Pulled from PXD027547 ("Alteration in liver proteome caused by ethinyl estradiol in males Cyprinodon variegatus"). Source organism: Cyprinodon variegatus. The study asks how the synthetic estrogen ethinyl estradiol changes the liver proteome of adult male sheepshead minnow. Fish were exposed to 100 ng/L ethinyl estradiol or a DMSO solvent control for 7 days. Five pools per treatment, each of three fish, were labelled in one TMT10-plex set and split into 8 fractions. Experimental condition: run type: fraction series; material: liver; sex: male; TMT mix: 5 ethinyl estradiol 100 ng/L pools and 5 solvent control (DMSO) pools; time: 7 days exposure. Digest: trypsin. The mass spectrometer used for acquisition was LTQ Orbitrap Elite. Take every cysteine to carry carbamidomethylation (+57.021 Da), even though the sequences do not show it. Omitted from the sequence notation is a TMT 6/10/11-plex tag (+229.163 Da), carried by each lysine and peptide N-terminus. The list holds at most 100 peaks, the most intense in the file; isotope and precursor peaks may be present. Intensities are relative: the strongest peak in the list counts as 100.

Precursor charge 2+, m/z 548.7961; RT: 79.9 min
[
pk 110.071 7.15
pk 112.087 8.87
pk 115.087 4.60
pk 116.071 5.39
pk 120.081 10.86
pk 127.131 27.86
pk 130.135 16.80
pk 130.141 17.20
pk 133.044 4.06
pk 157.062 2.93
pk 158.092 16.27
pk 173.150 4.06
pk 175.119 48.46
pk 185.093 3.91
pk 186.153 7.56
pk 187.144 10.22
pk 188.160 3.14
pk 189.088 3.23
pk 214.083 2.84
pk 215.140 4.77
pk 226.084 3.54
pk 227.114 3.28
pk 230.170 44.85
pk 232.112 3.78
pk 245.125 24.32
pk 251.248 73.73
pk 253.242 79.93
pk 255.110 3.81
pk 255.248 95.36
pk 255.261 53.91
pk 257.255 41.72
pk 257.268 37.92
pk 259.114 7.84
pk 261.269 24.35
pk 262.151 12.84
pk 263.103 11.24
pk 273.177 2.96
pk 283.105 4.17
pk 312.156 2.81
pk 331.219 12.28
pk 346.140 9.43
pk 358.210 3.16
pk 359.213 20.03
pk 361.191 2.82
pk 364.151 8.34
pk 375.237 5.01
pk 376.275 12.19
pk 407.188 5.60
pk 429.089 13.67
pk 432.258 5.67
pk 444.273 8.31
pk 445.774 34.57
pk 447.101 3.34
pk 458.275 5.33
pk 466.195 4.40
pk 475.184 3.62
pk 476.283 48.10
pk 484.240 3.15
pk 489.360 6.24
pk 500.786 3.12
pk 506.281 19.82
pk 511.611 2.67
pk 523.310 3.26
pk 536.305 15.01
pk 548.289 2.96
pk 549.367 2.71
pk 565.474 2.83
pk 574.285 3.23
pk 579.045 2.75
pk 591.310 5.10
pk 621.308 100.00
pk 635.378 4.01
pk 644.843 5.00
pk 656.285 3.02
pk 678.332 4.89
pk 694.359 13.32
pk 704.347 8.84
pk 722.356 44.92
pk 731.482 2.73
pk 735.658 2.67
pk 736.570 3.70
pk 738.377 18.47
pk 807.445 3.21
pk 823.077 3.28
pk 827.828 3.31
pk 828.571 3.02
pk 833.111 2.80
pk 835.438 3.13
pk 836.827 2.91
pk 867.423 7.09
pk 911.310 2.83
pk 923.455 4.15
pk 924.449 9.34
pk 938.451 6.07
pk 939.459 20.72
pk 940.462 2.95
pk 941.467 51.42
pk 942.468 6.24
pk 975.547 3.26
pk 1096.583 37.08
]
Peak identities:
| m/z | ion |
|---|---|
| 175.119 | y1 |
| 262.151 | y2 |
| 375.237 | y3 |
| 476.283 | y4 |
| 591.310 | y5 |
| 738.377 | y6 |
| 359.213 | b1 |
| 506.281 | b2 |
| 621.308 | b3 |
| 722.356 | b4 |
| 835.438 | b5 |
| 158.092 | y1-NH3 |
| 245.125 | y2-NH3 |
| 358.210 | y3-NH3 |
| 458.275 | y4-H2O |
| 574.285 | y5-NH3 |
| 704.347 | b4-H2O |
| 331.219 | a1 |
| 694.359 | a4 |
| 807.445 | a5 |
| 1096.583 | p |
| 346.140 | internal-FDT-H2O |
| 364.151 | internal-FDT |
| 112.087 | R-NH3 immonium |
| 120.081 | F immonium |
| 230.170 | intact tag |
| 127.131 | reporter |
| 130.135 | reporter |
| 130.141 | reporter |
Ranked matches:
1) EFDTISR, probability 0.99
Molecular formula: C45[13C]4H78N11[15N]O16; Calculated mass: 1095.5763 Da; Precursor mass error: +1.2 ppm; Explained intensity: 42%; Backbone bonds with an ion: 6 of 6; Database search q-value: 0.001; Species: Cyprinodon variegatus; Observed mass: 1095.578 Da; Order taken from the database: none